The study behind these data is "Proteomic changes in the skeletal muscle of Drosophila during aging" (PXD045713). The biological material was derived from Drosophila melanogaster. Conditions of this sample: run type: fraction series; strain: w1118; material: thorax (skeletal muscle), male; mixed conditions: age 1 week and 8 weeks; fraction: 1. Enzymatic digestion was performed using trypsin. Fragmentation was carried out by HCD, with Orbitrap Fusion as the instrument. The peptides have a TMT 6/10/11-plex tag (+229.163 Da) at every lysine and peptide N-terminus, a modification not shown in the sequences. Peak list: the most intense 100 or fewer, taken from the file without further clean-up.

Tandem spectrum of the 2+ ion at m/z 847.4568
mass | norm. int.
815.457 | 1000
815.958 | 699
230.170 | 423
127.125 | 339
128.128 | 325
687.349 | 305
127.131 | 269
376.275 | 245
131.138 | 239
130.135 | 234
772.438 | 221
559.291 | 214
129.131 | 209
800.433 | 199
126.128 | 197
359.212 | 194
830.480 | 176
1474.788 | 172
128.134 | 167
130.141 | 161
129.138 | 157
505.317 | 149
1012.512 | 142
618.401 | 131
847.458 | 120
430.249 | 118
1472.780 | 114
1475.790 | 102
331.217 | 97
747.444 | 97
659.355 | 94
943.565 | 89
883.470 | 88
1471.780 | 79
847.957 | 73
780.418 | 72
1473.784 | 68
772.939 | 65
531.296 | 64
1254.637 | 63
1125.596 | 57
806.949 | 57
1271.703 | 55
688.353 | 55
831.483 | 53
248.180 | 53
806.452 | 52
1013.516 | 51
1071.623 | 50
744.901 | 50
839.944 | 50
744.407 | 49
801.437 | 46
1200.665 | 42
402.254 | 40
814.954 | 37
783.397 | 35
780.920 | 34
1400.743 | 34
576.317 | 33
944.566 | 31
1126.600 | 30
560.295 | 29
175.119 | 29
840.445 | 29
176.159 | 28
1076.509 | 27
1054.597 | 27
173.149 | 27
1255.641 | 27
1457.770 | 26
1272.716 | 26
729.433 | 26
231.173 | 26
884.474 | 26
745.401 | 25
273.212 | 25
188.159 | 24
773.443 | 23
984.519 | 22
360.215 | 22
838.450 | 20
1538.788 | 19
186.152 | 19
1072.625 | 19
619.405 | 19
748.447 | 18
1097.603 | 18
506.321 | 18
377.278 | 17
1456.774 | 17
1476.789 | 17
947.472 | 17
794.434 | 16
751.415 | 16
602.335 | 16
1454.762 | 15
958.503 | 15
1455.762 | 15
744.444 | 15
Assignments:
  126.128 reporter ion
  127.125 reporter ion
  127.131 reporter ion
  128.128 reporter ion
  128.134 reporter ion
  129.131 reporter ion
  129.138 reporter ion
  130.135 reporter ion
  130.141 reporter ion
  131.138 reporter ion
  230.170 tag ion
  231.173 tag ion isotope
  331.217 a(1)
  359.212 b(1)
  360.215 b(1) isotope
  376.275 y(1)
  377.278 y(1) isotope
  402.254 a(2)
  430.249 b(2)
  505.317 y(2)
  506.321 y(2) isotope
  531.296 a(3)
  559.291 b(3)
  560.295 b(3) isotope
  618.401 y(3)
  619.405 y(3) isotope
  659.355 y(9)-H2O++
  687.349 b(4)
  688.353 b(4) isotope
  729.433 y(4)-H2O
  747.444 y(4)
  748.447 y(4) isotope
  772.438 a(5)
  773.443 a(5) isotope
  800.433 b(5)
  801.437 b(5) isotope
  815.457 prec-CH4SO++
  815.958 prec-CH4SO++ isotope
  830.480 y(5)-CH4SO
  831.483 y(5)-CH4SO isotope
  838.450 prec-H2O++
  847.458 prec++
  847.957 prec++ isotope
  883.470 b(6)-CH4SO
  884.474 b(6)-CH4SO isotope
  943.565 y(6)-CH4SO
  944.566 y(6)-CH4SO isotope
  947.472 b(6)
  1012.512 b(7)-CH4SO
  1013.516 b(7)-CH4SO isotope
  1071.623 y(7)-CH4SO
  1072.625 y(7)-CH4SO isotope
  1076.509 b(7)
  1125.596 b(8)-CH4SO
  1126.600 b(8)-CH4SO isotope
  1200.665 y(8)-CH4SO
  1254.637 b(9)-CH4SO
  1255.641 b(9)-CH4SO isotope
  1271.703 y(9)-CH4SO
  1272.716 y(9)-CH4SO isotope
Suggested sequence: EAEQLM(ox)EIEK
Conf.: 99%
Chemical formula: C67[13C]8H126N14[15N]2O25S | Share of listed intensity explained: 83% | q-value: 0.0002 | Neutral mass: 1692.899 Da | Residues the ladder does not order: none